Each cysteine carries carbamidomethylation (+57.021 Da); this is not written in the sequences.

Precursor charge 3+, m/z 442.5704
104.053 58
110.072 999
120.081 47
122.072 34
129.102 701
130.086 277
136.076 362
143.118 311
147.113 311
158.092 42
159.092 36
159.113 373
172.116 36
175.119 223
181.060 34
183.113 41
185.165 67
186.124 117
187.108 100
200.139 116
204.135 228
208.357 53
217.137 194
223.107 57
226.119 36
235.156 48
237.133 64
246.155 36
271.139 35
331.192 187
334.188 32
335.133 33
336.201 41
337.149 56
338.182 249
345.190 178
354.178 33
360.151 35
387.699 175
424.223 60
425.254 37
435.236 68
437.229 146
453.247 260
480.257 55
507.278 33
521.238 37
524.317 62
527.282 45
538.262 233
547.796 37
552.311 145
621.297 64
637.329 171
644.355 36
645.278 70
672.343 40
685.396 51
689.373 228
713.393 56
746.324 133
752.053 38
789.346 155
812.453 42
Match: (pyro)-QNKVVHVNGYGK (confidence 99%)
Elemental formula: C59H92N18O17
Monoisotopic mass: 1324.6888 Da
Error: +0.4 ppm
Intensity explained: 62%
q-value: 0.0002
Protein: Dihydrolipoyl dehydrogenase, mitochondrial (DLD, P09622)
Protein positions: 144-155
Assignments:
104.053 58 none
110.072 999 H immonium
120.081 47 none
122.072 34 none
129.102 701 y1-18
130.086 277 y1-17
136.076 362 Y immonium
143.118 311 none
147.113 311 y1
158.092 42 none
159.092 36 none
159.113 373 none
172.116 36 none
175.119 223 none
181.060 34 none
183.113 41 none
185.165 67 none
186.124 117 y2-18
187.108 100 y2-17
200.139 116 none
204.135 228 y2
208.357 53 none
217.137 194 none
223.107 57 none
226.119 36 none
235.156 48 none
237.133 64 internal-VH
246.155 36 none
271.139 35 internal-VNG
331.192 187 none
334.188 32 none
335.133 33 internal-NGY
336.201 41 internal-VVH
337.149 56 b3-17
338.182 249 none
345.190 178 b6^2+
354.178 33 b3
360.151 35 none
387.699 175 y7^2+
424.223 60 y4
425.254 37 none
435.236 68 b4-18
437.229 146 y8^2+
453.247 260 b4
480.257 55 b9^2+
507.278 33 none
521.238 37 y5-17
524.317 62 a5
527.282 45 none
538.262 233 y5
547.796 37 none
552.311 145 b5
621.297 64 none
637.329 171 y6
644.355 36 none
645.278 70 none
672.343 40 b6-17
685.396 51 none
689.373 228 b6
713.393 56 none
746.324 133 none
752.053 38 none
789.346 155 none
812.453 42 none

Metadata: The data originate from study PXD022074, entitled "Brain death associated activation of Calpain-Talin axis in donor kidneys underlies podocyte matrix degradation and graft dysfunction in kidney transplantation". Sample source (organism): Homo sapiens. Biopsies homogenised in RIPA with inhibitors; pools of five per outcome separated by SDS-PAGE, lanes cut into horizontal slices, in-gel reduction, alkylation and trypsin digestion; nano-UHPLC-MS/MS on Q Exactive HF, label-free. Proteins were digested with trypsin. Analysis was carried out on Q Exactive HF.